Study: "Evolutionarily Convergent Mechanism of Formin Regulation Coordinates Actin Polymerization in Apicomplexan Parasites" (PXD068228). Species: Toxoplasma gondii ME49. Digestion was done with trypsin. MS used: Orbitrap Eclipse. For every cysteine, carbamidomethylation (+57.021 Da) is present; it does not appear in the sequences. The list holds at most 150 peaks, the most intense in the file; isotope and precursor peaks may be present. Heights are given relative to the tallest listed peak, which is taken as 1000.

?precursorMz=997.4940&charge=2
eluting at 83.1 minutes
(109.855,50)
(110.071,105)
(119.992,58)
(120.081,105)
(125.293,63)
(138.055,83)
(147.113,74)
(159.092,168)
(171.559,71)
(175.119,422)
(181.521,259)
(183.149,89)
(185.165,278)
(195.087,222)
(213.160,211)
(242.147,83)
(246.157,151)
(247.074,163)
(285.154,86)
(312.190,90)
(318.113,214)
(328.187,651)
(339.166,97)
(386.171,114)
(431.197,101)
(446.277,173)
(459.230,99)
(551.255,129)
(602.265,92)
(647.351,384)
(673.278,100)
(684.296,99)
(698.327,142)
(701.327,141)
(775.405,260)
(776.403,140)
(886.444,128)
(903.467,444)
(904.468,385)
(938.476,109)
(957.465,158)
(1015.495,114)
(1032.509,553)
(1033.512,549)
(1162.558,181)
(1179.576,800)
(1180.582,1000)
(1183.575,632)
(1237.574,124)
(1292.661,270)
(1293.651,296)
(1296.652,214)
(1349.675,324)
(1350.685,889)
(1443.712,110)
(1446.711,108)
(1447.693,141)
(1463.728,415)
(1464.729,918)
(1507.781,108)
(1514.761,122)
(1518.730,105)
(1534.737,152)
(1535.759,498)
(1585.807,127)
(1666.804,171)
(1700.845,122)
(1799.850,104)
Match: GHVDAAFLPESFYLSQGR - 0.98
PTMs: none | Calculated mass: 1992.9694 Da | Matched intensity: 16% | Backbone bonds with an ion: 9 of 17 | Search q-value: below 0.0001 | Protein match: NLI interacting factor family phosphatase (TGME49_202550, S8F348) | Residues: 885-902 | Order not shown by the fragments: G1-H2, P9-E10, S11-G17
Explained peaks: 110.071 [imm(H)], 120.081 [imm(F)], 175.119 [y1], 195.087 [b2], 551.255 [b6], 698.327 [b7], 957.465 [y8], 1183.575 [y10], 1296.652 [y11], 1443.712 [y12], 1514.761 [y13], 1585.807 [y14], 1700.845 [y15]
Probably mixed in: VLDMANGLFEQQSNSLAR/2 at m/z 996.99, with 213.160 [b2], 246.157 [y2], 328.187 [b3], 459.230 [b4], 647.351 [y6], 701.327 [b7], 775.405 [y7], 903.467 [y8], 1032.509 [y9], 1179.576 [y10], 1292.661 [y11], 1349.675 [y12], 1463.728 [y13]